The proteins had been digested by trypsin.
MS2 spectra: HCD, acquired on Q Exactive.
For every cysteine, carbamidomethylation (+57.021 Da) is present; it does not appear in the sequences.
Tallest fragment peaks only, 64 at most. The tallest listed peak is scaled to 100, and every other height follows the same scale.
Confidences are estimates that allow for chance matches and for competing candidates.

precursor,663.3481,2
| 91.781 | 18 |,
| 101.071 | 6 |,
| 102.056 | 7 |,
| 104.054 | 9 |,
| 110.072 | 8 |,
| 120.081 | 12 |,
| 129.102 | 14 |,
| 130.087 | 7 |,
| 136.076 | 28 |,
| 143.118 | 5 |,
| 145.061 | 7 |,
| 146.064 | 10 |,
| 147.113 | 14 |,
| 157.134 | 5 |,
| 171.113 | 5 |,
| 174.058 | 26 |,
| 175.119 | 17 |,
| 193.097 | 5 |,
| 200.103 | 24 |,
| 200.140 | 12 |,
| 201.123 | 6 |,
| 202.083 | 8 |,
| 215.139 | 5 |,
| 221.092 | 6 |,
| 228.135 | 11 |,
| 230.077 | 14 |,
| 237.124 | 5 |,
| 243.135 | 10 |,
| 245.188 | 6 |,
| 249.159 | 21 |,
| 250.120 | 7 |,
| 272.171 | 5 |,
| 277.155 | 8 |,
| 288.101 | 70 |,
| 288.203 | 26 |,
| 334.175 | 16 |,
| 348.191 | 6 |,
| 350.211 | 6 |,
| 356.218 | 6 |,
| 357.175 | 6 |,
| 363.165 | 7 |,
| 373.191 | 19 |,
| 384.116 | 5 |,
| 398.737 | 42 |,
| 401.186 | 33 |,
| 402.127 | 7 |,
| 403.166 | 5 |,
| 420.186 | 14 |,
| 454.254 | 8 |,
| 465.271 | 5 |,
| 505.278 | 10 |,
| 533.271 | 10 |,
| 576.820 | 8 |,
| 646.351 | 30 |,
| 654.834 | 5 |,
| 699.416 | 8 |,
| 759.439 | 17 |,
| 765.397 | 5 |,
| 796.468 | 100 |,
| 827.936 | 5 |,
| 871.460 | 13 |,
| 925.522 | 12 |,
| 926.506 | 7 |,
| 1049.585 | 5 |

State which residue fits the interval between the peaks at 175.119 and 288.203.
The match is leucine or isoleucine (L/I): gap 113.084, residue mass 113.084.

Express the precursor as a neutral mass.
The neutral mass is 1324.682 Da, from (m/z − 1.00728) × 2.

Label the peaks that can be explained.
102.06 = immonium E, 104.05 = immonium M, 146.06 = a1, 174.06 = b1, 175.12 = y1, 200.14 = int NL-28, 215.14 = int LE-28, 228.14 = int NL, 243.14 = int LE, 288.10 = b2, 288.20 = y2, 350.21 = y6^2, 357.18 = int NLE, 373.19 = a3, 398.74 = y7^2, 401.19 = b3, 454.25 = y8-18^2, 576.82 = y10^2, 654.83 = precursor-17^2, 699.42 = y6, 796.47 = y7

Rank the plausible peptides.
(ac)-MNLEPPKGEIR, probability 0.99

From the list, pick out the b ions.
b1, b2 and b3.